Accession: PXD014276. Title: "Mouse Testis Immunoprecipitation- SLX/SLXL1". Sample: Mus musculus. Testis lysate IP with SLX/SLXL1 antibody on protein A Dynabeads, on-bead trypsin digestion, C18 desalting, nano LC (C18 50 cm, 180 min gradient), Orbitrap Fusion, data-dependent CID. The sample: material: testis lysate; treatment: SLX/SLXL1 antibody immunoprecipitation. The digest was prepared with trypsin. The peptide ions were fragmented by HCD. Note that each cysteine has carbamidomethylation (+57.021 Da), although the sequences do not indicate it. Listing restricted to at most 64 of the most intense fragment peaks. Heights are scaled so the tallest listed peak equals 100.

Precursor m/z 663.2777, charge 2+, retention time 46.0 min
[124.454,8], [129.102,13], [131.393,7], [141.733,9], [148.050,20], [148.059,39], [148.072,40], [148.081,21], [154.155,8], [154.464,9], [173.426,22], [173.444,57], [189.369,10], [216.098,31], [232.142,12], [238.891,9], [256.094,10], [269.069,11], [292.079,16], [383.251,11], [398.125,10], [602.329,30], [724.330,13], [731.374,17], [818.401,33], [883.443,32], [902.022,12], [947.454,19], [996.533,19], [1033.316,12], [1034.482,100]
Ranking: {"MCSESEQLEGR": 0.99}
Modified residues: only the fixed ones
Formula: C50H84N16O22S2
Calculated mass: 1324.5388 Da
Precursor error: +1.6 ppm
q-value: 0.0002
Source protein: Outer dynein arm-docking complex subunit 1 (Odad1, Q3UX62)
Marked peaks:
mz,ion
232.142,y(2)
602.329,y(5)
731.374,y(6)
818.401,y(7)
947.454,y(8)
1034.482,y(9)
292.079,b(2)